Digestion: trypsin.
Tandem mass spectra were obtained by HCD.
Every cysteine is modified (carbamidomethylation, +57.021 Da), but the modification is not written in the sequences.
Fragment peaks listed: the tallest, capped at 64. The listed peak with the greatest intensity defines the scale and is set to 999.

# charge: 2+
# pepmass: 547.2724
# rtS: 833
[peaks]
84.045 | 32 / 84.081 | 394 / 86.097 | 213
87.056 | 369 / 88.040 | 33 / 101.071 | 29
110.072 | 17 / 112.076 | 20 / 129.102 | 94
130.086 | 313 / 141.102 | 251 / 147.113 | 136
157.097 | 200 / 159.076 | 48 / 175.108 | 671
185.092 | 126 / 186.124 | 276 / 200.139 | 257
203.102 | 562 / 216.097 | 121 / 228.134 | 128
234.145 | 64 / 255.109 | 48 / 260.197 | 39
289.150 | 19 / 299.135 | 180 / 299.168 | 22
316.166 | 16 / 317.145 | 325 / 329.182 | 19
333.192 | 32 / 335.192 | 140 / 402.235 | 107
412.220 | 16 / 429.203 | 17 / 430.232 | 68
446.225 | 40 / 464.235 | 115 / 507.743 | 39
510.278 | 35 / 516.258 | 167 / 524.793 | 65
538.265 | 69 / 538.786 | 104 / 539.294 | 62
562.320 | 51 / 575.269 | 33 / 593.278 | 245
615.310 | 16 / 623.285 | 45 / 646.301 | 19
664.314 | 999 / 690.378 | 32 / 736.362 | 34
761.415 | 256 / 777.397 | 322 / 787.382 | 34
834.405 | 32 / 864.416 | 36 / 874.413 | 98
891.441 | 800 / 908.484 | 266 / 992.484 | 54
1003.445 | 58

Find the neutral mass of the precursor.
(m/z − 1.00728) × 2 = 1092.530 Da.

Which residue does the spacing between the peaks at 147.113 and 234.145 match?
The residue mass of serine (S) is 87.032, which matches the gap of 87.032.

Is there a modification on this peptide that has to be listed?
No, there is none to report.

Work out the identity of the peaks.
147.11 = y1 | 234.15 = y2 | 335.19 = y3 | 464.24 = y4 | 593.28 = y5 | 664.31 = y6 | 777.40 = y7 | 891.44 = y8 | 446.23 = y8²⁺ | 992.48 = y9 | 203.10 = b2 | 317.15 = b3 | 430.23 = b4 | 129.10 = y1-H2O | 130.09 = y1-NH3 | 575.27 = y5-H2O | 646.30 = y6-H2O | 874.41 = y8-NH3 | 185.09 = b2-H2O | 299.14 = b3-H2O | 412.22 = b4-H2O | 175.11 = a2 | 289.15 = a3 | 402.24 = a4 | 538.27 = precursor-H2O²⁺ | 200.14 = internal NI-CO | 216.10 = internal TN | 228.13 = internal NI | 329.18 = internal TNI | 84.05 = Imm-E-H2O | 84.08 = Imm-K-NH3 | 86.10 = Imm-L/I | 87.06 = Imm-N

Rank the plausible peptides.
{"TTNIAEETSK": "99%"}

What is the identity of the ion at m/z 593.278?
The signal at m/z 593.278 is annotated y5: the last 5 residues (EETSK), charge 1+.